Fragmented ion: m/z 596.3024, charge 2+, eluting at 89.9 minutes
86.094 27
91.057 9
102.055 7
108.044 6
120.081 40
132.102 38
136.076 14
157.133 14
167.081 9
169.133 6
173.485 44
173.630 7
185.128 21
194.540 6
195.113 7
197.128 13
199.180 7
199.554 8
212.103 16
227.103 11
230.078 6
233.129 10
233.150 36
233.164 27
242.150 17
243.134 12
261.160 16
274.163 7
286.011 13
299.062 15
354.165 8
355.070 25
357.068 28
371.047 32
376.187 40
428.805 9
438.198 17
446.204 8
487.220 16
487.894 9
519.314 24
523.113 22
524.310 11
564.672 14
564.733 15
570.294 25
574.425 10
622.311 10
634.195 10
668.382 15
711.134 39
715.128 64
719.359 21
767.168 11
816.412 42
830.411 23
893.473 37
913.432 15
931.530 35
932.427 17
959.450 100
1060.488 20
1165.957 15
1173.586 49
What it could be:
#1 FLDPPPYETL 0.99
Modified residues: none
Chemical formula: C58H82N10O17
Theoretical neutral mass: 1190.5859 Da
Mass error: +3.6 ppm
Explained intensity: 40%
Bonds covered: 7 of 9
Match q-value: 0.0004
Taxon: Homo sapiens
Observed mass: 1190.590 Da
Order not fixed by the main ion series: F1-L2, P6-Y7
What each peak is:
mz,ion
959.45,b8
816.41,y7
120.08,immonium F
376.19,b3
132.10,y1
233.15,y2
86.09,immonium L/I
233.16,a2
570.29,b5
830.41,b7
719.36,y6
1060.49,b9
261.16,b2
487.22,PPYE internal
913.43,y8-H2O
136.08,immonium Y
622.31,y5
102.06,immonium E

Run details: The sample under study is from Homo sapiens. Conditions of this sample: run type: fraction series; strain: SK-N-MC expressing HLA-A*02:01; material: cells; health: Ewing sarcoma; treatment: untreated; extract: HLA class I peptides (bb7.2 immunoprecipitation); fraction: 5. Protease: none. Note that the instrument was Orbitrap Fusion.